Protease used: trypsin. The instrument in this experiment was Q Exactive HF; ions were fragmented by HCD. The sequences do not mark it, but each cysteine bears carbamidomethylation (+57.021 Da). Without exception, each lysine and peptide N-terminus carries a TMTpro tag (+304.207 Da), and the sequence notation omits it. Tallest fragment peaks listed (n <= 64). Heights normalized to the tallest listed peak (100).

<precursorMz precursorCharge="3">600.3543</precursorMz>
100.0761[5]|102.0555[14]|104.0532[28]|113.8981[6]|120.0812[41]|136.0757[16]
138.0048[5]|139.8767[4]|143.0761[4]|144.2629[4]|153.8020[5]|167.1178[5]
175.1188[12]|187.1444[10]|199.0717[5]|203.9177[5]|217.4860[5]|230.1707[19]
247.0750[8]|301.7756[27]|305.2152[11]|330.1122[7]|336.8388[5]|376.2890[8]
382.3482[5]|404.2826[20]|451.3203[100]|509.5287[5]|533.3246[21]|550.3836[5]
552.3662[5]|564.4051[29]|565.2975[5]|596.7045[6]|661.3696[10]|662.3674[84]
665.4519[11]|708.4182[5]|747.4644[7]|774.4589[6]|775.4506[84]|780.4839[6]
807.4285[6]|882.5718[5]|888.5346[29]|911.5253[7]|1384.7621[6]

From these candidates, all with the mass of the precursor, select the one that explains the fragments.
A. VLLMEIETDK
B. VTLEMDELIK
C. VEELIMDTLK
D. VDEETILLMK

C, sequence VEELIMDTLK.

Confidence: very high
What each peak is: {"451.3203": "y1", "662.3674": "b3", "775.4506": "b4", "888.5346": "b5", "564.4051": "y2", "104.0532": "imm M", "533.3246": "b2", "404.2826": "b1", "102.0555": "imm E", "305.2152": "tag ion", "665.4519": "y3", "376.2890": "a1", "247.0750": "int. MD", "911.5253": "y5", "780.4839": "y4"}